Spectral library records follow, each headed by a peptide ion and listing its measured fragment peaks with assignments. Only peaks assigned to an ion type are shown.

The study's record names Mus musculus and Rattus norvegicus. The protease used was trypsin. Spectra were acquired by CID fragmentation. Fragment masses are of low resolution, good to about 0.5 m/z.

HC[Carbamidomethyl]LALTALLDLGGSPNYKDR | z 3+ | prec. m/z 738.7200
298.2 120 b2
468.8 89 y8^2
497.3 154 y9^2 or b9^2
553.8 169 y10^2
595.4 100 b5
611.4 136 y11^2 or b11^2
667.9 94 y12^2
668.6 135 b13^2
678.5 156 b6-18 or y5-17
696.4 100 b6
749.5 102 b7-18
767.5 402 b7
768.5 87 b7 13C
792.4 538 y6
793.5 99 y6 13C
867.2 195 y16^2
879.6 209 y7
880.6 620 b8
881.5 134 b8 13C
902.8 371 y17^2
936.6 465 y8
937.6 152 y8 13C
954.1 530 b18-18^2
959.3 999 y18^2
993.5 891 y9
994.5 375 y9 13C
1020.9 157 b19^2
1039.3 886 y19^2
1106.6 189 y10
1108.6 278 b10
1109.6 142 b10 13C
1221.7 210 y11 or b11
Probability: 99%